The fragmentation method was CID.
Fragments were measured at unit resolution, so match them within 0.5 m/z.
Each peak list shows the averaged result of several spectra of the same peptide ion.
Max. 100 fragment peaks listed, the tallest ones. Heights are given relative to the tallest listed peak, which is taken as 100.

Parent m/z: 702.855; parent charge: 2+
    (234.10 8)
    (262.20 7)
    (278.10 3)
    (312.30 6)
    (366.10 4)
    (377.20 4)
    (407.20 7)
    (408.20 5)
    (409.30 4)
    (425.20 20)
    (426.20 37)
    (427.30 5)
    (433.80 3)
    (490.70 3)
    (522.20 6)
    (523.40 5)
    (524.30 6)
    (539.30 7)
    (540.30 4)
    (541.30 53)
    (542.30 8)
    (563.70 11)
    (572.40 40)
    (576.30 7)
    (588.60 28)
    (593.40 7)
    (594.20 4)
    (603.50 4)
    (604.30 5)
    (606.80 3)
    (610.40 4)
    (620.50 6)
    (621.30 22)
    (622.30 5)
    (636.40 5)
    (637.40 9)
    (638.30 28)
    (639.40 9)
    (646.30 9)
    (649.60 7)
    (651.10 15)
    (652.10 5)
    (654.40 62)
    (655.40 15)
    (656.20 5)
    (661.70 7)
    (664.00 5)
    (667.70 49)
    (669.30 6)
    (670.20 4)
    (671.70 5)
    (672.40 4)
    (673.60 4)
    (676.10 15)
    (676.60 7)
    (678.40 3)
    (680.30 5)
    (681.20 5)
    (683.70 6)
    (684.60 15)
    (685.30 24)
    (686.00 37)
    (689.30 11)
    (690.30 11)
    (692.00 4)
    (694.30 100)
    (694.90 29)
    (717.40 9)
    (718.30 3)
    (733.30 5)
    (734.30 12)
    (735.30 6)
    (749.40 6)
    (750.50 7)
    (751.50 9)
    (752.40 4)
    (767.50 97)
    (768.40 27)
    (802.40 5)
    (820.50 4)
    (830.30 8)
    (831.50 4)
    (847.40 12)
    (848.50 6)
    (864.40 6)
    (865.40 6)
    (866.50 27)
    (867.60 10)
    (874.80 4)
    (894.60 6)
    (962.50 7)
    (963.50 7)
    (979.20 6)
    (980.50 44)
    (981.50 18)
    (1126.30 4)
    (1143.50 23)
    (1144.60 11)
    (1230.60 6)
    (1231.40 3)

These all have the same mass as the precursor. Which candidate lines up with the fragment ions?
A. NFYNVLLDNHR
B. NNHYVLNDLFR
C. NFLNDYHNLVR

A, namely NFYNVLLDNHR.

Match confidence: confident, 99%
Peak assignments:
234.10 → a2
262.20 → b2
312.30 → y2
407.20 → b3-H2O
425.20 → b3
426.20 → y3
427.30 → y3 13C
433.80 → y7²⁺
522.20 → b4-NH3
524.30 → y4-NH3
539.30 → b4
541.30 → y4
542.30 → y4 13C
572.40 → y9²⁺
621.30 → b5-NH3
622.30 → b5-NH3 13C
636.40 → y5-H2O
638.30 → b5
639.40 → b5 13C
646.30 → y10²⁺
654.40 → y5
655.40 → y5 13C
694.30 → precursor-H2O²⁺
733.30 → b6-H2O
734.30 → b6-NH3
735.30 → b6-NH3 13C
749.40 → y6-H2O
750.50 → y6-NH3
751.50 → b6
752.40 → b6 13C
767.50 → y6
768.40 → y6 13C
847.40 → b7-NH3
864.40 → b7
866.50 → y7
867.60 → y7 13C
963.50 → y8-NH3
980.50 → y8
981.50 → y8 13C
1143.50 → y9
1144.60 → y9 13C
1230.60 → b10
1231.40 → b10 13C